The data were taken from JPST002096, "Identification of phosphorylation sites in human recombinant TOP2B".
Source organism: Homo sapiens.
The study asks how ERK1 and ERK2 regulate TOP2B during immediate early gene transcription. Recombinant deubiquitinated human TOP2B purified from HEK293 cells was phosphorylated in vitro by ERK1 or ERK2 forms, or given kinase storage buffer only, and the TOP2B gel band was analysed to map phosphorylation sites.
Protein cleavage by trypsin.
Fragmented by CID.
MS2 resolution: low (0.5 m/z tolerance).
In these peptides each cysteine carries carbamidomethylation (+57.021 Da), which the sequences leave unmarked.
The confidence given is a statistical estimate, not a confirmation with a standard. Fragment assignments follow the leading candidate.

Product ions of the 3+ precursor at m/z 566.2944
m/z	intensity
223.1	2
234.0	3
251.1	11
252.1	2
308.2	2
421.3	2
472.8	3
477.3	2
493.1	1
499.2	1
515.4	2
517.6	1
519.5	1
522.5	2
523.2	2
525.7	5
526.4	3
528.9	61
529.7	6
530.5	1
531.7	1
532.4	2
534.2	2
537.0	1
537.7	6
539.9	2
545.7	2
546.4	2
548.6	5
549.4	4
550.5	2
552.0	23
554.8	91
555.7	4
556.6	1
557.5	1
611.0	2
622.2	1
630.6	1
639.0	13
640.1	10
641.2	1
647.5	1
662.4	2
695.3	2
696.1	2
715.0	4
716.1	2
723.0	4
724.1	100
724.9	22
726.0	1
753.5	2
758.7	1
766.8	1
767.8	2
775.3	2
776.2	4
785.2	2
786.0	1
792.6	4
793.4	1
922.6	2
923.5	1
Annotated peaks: none made
Possible peptides: unidentified